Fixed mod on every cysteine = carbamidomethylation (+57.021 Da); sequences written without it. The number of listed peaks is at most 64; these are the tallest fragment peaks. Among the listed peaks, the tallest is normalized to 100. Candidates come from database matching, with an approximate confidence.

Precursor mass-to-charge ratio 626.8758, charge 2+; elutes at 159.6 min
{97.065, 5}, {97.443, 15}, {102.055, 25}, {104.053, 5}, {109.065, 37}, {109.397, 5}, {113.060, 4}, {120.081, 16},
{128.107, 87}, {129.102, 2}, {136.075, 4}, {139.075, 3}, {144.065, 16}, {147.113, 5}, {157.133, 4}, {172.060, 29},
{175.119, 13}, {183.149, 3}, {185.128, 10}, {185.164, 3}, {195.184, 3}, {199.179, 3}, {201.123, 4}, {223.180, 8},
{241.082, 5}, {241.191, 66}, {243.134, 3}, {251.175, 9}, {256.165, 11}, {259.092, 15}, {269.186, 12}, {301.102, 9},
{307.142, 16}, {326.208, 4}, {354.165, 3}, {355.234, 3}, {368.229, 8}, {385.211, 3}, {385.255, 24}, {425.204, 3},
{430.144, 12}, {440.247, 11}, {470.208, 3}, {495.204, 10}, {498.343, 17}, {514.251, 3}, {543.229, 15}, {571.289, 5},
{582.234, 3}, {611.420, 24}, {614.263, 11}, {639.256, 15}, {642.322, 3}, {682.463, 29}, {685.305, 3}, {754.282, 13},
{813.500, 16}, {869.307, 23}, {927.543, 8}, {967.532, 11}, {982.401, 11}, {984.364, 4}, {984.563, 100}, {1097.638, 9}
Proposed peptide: [Acetyl]-LIGNMALLPLR
Reliability: 80%
Not ruled out: none of these [20%]
Observed mass: 1251.737 Da
Fragment ions: y1 = 175.119; y3 = 385.255; y4 = 498.343; y5 = 611.420; y6 = 682.463; y7 = 813.500; y8 = 927.543; y9 = 984.563; y10 = 1097.638; b2 = 269.186; b3 = 326.208; b4 = 440.247; b5 = 571.289; b6 = 642.322; y3-17 = 368.229; y9-17 = 967.532; b2-18 = 251.175; a1 = 128.107; a2 = 241.191; int. AL-28 = 157.133; int. AL = 185.128; imm. M = 104.053

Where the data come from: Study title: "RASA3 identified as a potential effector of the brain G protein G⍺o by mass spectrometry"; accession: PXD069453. The sample under study is from Mus musculus. The sample: material: whole brain lysate immunoprecipitate; treatment: anti-Gαo IP, GTPγS; dose: 100 µM nucleotide; extract: gel plug in-gel tryptic digest. The proteins were cleaved with trypsin. The instrument was Q Exactive Plus, and the fragmentation method was HCD.